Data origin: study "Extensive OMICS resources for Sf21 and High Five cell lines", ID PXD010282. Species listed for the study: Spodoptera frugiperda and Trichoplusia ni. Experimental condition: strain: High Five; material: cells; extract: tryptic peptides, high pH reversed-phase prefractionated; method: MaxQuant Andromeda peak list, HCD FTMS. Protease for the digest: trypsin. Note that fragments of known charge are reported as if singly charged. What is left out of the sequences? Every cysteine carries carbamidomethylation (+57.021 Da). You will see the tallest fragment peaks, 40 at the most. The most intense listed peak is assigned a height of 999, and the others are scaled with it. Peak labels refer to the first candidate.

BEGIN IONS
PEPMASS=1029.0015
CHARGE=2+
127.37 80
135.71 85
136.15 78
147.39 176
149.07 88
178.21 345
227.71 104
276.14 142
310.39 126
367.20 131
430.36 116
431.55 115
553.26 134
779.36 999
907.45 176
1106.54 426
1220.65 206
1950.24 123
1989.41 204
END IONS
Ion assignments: 779.36 -> y7; 1106.54 -> y10; 907.45 -> y8; 276.14 -> int(FQ); 553.26 -> y5; 367.20 -> y3
Peptide matches:
1) TAENFFQLAQKPEGEGYK | high
Modifications: none | Formula: C93H137N23O30 | Explained intensity: 52% | Source protein: Peptidyl-prolyl cis-trans isomerase (LOC113507560, A0A7E5X1C1) | Protein positions: 58-75 | Taxon: Trichoplusia ni